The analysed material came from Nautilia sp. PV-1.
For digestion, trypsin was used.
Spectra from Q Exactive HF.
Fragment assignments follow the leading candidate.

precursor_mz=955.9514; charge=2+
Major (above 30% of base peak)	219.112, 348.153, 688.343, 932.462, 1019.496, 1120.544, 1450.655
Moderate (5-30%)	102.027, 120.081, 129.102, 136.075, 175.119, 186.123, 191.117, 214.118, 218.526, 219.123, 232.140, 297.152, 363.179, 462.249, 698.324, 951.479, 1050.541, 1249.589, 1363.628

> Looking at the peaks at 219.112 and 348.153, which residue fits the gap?
It works out to 129.041, which fits glutamate (E) (residue mass 129.043).

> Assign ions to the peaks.
175.119: y1+, 232.140: y2+, 363.179: y3+, 462.249: y4+, 688.343: y6+, 932.462: y8+, 1019.496: y9+, 1120.544: y10+, 1249.589: y11+, 1363.628: y12+, 1450.655: y13+, 219.112: b2+, 348.153: b3+, 191.117: a2+, 120.081: immonium F

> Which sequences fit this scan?
AFELSNETSPFPEVMGR
Probability: 99%

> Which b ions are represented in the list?
b2 and b3.